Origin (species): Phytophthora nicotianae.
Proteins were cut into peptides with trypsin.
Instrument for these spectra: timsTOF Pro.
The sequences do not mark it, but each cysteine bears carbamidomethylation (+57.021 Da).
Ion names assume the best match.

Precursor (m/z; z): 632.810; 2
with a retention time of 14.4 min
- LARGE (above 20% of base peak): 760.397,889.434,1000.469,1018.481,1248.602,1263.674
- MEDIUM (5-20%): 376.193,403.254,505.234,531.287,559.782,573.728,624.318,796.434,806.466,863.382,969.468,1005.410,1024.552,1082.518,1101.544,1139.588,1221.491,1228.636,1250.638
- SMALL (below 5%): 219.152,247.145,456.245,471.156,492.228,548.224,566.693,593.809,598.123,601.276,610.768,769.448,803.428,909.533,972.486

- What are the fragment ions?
  * 531.287 = y4
* 760.397 = y6 +QT
* 889.434 = y7 +E
* 1018.481 = y8 +E
* 247.145 = b2 +FV
* 376.193 = b3 +E
* 505.234 = b4 +E
* 863.382 = b7 +QTE
* 1000.469 = y8-18
* 219.152 = a2

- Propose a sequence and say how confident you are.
  FVEEQTENLR
Estimated confidence: 0.99